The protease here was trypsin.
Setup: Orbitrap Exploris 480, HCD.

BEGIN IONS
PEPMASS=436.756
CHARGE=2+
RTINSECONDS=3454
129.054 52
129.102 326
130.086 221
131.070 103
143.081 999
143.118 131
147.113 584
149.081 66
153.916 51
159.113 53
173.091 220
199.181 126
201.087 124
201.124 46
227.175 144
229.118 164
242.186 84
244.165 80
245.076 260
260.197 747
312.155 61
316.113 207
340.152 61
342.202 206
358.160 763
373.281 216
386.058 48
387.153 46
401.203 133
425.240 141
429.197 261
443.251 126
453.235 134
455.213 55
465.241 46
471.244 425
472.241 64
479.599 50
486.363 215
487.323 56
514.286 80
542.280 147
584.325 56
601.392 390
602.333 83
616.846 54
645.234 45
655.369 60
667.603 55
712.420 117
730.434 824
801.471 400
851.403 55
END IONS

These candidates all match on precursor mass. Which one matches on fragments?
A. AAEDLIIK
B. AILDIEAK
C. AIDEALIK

Answer: A
Matched ions (b and y): 9 for A, 3 for B and 5 for C.

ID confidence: 0.99
Identified fragments: 147.113 [y1], 260.197 [y2], 373.281 [y3], 486.363 [y4], 601.392 [y5], 730.434 [y6], 801.471 [y7], 143.081 [b2], 387.153 [b4], 129.102 [y1-H2O], 130.086 [y1-NH3], 242.186 [y2-H2O], 712.420 [y6-H2O], 173.091 [int. AE-CO], 199.181 [int. LI-CO], 201.087 [int. AE], 201.124 [int. DL-CO], 227.175 [int. LI], 229.118 [int. DL], 245.076 [int. ED], 316.113 [int. AED], 340.152 [int. EDL-H2O], 342.202 [int. DLI], 358.160 [int. EDL], 429.197 [int. AEDL], 471.244 [int. EDLI]